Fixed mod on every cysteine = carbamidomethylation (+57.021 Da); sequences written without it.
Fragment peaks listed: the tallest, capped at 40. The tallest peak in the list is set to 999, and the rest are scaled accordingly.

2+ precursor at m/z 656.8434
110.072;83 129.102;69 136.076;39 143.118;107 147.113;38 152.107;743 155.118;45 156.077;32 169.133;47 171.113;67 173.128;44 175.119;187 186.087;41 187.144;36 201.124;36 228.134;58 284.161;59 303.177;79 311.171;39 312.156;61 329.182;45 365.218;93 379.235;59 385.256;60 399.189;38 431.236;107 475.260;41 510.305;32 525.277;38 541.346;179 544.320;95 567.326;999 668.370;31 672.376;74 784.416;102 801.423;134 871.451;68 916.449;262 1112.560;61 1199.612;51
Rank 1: LSK(+68.03)DEQLQQR (99%)
Mods: crotonylation on K3
Elemental formula: C55H93N17O20
Calculated monoisotopic mass: 1311.6783 Da
Cleavages seen: 9 of 9
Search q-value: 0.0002
Protein's organism: Escherichia coli
Precursor neutral mass: 1311.672 Da
Fragment ions: a_2 at 173.128, y_1 at 175.119, b_2 at 201.124, y_2 at 303.177, b_5-H2O++ at 312.156, b_3-H2O at 379.235, SK(+68.03)D internal at 399.189, y_3 at 431.236, y_4 at 544.320, y_5 at 672.376, y_6 at 801.423, y_7 at 916.449, y_8 at 1112.560, y_9 at 1199.612

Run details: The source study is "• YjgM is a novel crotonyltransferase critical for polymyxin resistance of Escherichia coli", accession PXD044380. Sample organism: Escherichia coli. The study asks whether lysine crotonylation occurs in Escherichia coli and how the crotonyltransferase YjgM affects polymyxin resistance through crotonylation of PmrA. Crotonylated peptides were enriched from whole-cell protein digests and analysed by LC-MS/MS. Only one wild-type run is deposited here. The sample: material: whole-cell protein; genotype: wild type; extract: crotonyl-lysine peptide enrichment. Digestion of the proteins employed trypsin. Peptides were fragmented with HCD and the spectra were recorded on Q Exactive.